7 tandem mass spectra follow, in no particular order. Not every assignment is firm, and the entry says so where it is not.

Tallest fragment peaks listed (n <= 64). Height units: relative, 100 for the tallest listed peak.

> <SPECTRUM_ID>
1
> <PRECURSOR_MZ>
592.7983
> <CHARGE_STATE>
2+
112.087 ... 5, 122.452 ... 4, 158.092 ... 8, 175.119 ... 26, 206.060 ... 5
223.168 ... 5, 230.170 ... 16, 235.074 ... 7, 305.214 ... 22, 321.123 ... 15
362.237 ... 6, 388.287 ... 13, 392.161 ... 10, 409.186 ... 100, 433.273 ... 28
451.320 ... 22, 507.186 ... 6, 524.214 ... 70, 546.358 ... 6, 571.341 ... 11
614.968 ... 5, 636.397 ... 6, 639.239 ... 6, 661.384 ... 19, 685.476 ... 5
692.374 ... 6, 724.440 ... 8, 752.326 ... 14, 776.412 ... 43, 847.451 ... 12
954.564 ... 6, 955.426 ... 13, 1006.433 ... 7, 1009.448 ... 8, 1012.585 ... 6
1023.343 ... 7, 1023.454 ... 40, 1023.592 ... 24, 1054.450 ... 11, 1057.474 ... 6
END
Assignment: (tmtpro)-QIDDAM(diox)R
Est. probability: 0.90
Assigned peaks: 112.087 is immonium R-NH3, 158.092 is y1-NH3, 175.119 is y1, 235.074 is int AM(diox), 305.214 is cleaved tag, 321.123 is y2-NH3, 392.161 is y3-NH3, 409.186 is y3, 433.273 is b1, 507.186 is y4-NH3, 524.214 is y4, 546.358 is b2, 639.239 is y5, 661.384 is b3, 752.326 is y6, 776.412 is b4, 847.451 is b5

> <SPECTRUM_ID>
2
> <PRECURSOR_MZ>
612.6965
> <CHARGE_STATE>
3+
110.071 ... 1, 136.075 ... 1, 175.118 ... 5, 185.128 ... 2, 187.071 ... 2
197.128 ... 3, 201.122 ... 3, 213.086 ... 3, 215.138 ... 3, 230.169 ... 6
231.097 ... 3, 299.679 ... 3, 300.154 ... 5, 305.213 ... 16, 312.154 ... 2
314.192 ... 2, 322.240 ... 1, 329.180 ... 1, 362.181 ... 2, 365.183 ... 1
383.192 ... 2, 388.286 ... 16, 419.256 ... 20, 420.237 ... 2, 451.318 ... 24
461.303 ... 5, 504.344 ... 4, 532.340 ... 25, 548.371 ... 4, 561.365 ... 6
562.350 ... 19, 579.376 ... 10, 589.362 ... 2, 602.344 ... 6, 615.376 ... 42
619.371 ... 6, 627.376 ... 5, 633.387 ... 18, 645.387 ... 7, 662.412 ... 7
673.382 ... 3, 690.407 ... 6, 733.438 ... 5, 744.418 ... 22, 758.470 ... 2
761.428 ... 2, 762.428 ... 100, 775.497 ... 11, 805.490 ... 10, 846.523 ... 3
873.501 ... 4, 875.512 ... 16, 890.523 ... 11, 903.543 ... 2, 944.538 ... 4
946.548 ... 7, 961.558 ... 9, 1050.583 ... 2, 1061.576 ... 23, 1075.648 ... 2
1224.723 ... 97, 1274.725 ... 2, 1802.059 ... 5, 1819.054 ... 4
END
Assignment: (tmtpro)-NITEIADLT(-h2o)QK(tmtpro)
Est. probability: 0.90
Assigned peaks: 185.128 is int IA, 187.071 is int AD, 197.128 is int LT(-h2o), 213.086 is int TE-H2O, 215.138 is int IT, 231.097 is int TE, 300.154 is int IAD, 305.213 is cleaved tag, 312.154 is int DLT(-h2o), 383.192 is int ADLT(-h2o), 419.256 is b1, 451.318 is y1, 504.344 is a2, 532.340 is b2, 561.365 is y2-H2O, 562.350 is y2-NH3, 579.376 is y2, 602.344 is y8²⁺, 615.376 is b3-H2O, 633.387 is b3, 645.387 is y3-NH3, 662.412 is y3, 744.418 is b4-H2O, 758.470 is y4-NH3, 762.428 is b4, 775.497 is y4, 873.501 is y5-NH3, 875.512 is b5, 890.523 is y5, 944.538 is y6-NH3, 946.548 is b6, 961.558 is y6, 1061.576 is b7

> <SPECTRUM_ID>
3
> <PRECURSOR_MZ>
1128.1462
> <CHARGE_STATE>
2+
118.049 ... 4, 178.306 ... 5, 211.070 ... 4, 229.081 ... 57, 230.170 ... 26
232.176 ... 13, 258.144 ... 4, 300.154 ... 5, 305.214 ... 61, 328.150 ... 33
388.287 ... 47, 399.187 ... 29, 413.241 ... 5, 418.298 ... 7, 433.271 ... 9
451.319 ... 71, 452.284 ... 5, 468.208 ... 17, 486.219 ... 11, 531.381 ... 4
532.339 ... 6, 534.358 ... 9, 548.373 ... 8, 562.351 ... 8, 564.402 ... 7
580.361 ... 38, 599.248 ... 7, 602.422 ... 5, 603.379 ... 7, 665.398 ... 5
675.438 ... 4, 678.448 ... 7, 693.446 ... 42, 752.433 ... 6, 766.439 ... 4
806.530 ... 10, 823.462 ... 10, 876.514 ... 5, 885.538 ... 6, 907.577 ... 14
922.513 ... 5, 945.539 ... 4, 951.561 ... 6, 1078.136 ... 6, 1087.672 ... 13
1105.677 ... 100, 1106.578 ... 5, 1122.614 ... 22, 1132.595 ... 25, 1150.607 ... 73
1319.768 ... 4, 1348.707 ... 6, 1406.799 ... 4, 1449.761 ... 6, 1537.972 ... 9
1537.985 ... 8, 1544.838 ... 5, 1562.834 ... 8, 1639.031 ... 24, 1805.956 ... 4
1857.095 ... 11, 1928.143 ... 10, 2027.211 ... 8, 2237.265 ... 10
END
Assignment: (tmtpro)-QVASMTK(succ)PTTIIEK(tmtpro)
Est. probability: 0.90
Assigned peaks: 258.144 is int VAS, 300.154 is int PTT, 305.214 is cleaved tag, 413.241 is int PTTI, 433.271 is b1, 451.319 is y1, 532.339 is b2, 562.351 is y2-H2O, 580.361 is y2, 603.379 is b3, 675.438 is y3-H2O, 693.446 is y3, 806.530 is y4, 907.577 is y5, 1087.672 is y7-H2O, 1105.677 is y7, 1122.614 is a7, 1132.595 is b7-H2O, 1150.607 is b7, 1348.707 is b9, 1449.761 is b10, 1544.838 is b11-H2O, 1562.834 is b11

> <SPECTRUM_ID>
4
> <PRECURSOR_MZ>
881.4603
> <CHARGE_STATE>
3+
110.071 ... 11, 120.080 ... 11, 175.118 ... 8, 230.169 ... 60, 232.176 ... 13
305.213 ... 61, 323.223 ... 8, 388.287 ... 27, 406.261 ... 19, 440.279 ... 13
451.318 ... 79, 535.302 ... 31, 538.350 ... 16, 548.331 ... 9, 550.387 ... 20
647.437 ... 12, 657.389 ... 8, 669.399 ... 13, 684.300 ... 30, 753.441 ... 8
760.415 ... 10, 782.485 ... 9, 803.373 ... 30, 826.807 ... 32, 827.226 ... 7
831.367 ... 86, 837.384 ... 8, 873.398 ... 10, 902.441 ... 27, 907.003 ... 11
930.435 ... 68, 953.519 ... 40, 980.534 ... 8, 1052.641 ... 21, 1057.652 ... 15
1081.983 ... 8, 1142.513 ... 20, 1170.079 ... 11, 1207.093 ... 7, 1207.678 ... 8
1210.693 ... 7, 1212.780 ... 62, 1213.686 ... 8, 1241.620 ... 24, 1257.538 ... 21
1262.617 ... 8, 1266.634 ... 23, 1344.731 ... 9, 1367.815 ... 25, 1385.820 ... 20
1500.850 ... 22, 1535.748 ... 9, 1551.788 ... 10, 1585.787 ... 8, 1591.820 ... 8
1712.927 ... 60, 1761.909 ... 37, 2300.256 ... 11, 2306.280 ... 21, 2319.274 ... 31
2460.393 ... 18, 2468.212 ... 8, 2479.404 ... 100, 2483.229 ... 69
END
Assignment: [+304.2071]-TEC[+45.9877]FVPDDK[+304.2071]EE[-18.0106]YVK[+304.2071]
Est. probability: 0.20
Other possibilities: [+304.2071]-TEC[+45.9877]FVPDDK[+304.2071]E[-18.0106]EYVK[+304.2071] 0.20
The doubt is over which residue is modified.
Assigned peaks under the best match: 120.080 is immonium F, 305.213 is cleaved tag, 406.261 is b1, 451.318 is y1, 535.302 is b2, 550.387 is y2, 684.300 is b3, 760.415 is int PDDK[+304.2071], 803.373 is a4, 831.367 is b4, 902.441 is a5, 930.435 is b5, 953.519 is y5, 1142.513 is b7, 1257.538 is b8, 1367.815 is y6-H2O, 1385.820 is y6, 1500.850 is y7, 1712.927 is y9

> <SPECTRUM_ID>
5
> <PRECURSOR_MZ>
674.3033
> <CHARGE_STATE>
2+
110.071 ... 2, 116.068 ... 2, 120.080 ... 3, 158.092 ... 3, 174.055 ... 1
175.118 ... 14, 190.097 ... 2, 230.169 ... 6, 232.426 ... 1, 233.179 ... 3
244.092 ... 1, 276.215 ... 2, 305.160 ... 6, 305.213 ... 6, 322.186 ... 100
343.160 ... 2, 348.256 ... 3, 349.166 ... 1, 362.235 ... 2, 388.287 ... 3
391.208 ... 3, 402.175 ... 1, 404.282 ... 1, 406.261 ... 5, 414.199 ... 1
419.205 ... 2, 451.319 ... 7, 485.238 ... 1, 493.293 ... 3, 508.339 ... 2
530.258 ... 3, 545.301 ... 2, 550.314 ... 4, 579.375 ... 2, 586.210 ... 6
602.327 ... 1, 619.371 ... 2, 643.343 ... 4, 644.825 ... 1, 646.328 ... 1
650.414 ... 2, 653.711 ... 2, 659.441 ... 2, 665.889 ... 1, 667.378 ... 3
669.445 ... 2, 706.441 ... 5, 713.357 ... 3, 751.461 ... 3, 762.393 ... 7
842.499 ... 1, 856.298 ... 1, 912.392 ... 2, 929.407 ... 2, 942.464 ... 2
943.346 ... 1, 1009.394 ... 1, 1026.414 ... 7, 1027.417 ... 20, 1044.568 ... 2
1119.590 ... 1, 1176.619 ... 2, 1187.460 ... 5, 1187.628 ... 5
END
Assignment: [+304.2071]-TSGPDC[+45.9877]N[+0.9840]FR
Est. probability: 0.70
Assigned peaks: 120.080 is immonium F, 158.092 is y1-NH3, 175.118 is y1, 305.160 is y2-NH3, 305.213 is cleaved tag, 322.186 is y2, 406.261 is b1, 419.205 is y3-H2O, 493.293 is b2, 550.314 is b3, 586.210 is y4, 762.393 is b5, 1009.394 is b7-NH3, 1026.414 is b7

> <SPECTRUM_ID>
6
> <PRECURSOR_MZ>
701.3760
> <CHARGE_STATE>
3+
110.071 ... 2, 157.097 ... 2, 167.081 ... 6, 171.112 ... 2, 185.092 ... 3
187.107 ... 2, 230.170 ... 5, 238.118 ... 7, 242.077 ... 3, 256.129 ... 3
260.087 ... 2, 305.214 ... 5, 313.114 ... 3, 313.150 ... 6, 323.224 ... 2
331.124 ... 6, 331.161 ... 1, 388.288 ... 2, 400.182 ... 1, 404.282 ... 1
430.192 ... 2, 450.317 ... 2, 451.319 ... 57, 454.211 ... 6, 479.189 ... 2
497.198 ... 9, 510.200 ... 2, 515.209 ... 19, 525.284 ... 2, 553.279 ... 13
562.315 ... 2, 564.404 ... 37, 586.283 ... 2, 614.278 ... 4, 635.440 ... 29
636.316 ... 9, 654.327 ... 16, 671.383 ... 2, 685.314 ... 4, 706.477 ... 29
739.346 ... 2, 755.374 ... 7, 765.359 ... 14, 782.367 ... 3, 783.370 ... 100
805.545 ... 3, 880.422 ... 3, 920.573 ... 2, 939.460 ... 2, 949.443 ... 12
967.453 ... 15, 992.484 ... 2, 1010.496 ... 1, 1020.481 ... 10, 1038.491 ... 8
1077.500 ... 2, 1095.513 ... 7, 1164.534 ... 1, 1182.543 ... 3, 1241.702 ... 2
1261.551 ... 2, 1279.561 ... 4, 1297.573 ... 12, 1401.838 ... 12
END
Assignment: [+304.2071]-C[+45.9877]VTEPSAGSDVAAIK[+304.2071]
Est. probability: 0.90
Assigned peaks: 157.097 is int PS-CO, 167.081 is int PS-H2O, 171.112 is int VA, 185.092 is int PS, 238.118 is int PSA-H2O, 242.077 is int GSD-H2O, 256.129 is int PSA, 260.087 is int GSD, 305.214 is cleaved tag, 313.150 is int PSAG, 331.124 is int AGSD, 400.182 is int PSAGS, 451.319 is y1, 454.211 is b1, 515.209 is int PSAGSD, 525.284 is a2, 553.279 is b2, 564.404 is y2, 635.440 is y3, 636.316 is b3-H2O, 654.327 is b3, 706.477 is y4, 755.374 is a4, 765.359 is b4-H2O, 783.370 is b4, 805.545 is y5, 880.422 is b5, 920.573 is y6, 939.460 is a6, 949.443 is b6-H2O, 967.453 is b6, 1010.496 is a7, 1020.481 is b7-H2O, 1038.491 is b7, 1077.500 is b8-H2O, 1095.513 is b8, 1164.534 is b9-H2O, 1182.543 is b9, 1279.561 is b10-H2O, 1297.573 is b10

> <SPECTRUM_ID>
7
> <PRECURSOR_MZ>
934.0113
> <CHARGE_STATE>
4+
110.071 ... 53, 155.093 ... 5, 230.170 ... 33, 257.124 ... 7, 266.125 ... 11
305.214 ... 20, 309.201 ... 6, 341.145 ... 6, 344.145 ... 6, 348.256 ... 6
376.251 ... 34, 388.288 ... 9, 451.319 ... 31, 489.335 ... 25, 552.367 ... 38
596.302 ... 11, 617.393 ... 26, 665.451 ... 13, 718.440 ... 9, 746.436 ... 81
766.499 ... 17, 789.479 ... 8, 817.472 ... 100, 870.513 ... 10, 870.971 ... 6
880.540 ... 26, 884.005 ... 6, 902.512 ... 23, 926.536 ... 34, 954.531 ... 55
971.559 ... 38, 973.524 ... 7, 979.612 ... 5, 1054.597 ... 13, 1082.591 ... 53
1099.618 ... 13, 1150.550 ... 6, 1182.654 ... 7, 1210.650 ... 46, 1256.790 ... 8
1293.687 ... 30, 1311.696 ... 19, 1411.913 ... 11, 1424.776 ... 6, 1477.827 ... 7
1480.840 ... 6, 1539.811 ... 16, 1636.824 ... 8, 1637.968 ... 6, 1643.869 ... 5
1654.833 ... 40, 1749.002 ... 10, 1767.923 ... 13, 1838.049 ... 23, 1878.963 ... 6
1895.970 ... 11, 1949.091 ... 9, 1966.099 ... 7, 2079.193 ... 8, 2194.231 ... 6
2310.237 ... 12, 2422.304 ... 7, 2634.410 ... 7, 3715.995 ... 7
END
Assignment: (tmtpro)-ALQEAHQQTLDDLQAEED(-h2o)K(tmtpro)VNTLTK(tmtpro)
Est. probability: 0.35
Other possibilities: (tmtpro)-ALQEAHQQTLDDLQAEE(-h2o)DK(tmtpro)VNTLTK(tmtpro) 0.35; (tmtpro)-ALQEAHQQTLDDLQAE(-h2o)EDK(tmtpro)VNTLTK(tmtpro) 0.20
The doubt is over which residue is modified.
Assigned peaks under the best match: 110.071 is immonium H, 257.124 is int QQ, 266.125 is int HQ, 305.214 is cleaved tag, 344.145 is int LDD, 348.256 is a1, 376.251 is b1, 451.319 is y1, 489.335 is b2, 552.367 is y2, 617.393 is b3, 665.451 is y3, 718.440 is a4, 746.436 is b4, 766.499 is y4, 789.479 is a5, 817.472 is b5, 880.540 is y5, 884.005 is y10²⁺, 926.536 is a6, 954.531 is b6, 979.612 is y6, 1054.597 is a7, 1082.591 is b7, 1182.654 is a8, 1210.650 is b8, 1293.687 is b9-H2O, 1311.696 is b9, 1411.913 is y7, 1424.776 is b10, 1539.811 is b11, 1636.824 is b12-H2O, 1637.968 is y9, 1654.833 is b12, 1749.002 is y10-H2O, 1767.923 is b13, 1838.049 is y11, 1878.963 is b14-NH3, 1895.970 is b14, 1949.091 is y12-NH3, 1966.099 is y12, 2079.193 is y13, 2194.231 is y14, 2634.410 is y18-NH3

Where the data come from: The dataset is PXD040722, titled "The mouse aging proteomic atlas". Sample origin: Mus musculus. Cleaved with trypsin. The measurements were made on Orbitrap Fusion Lumos.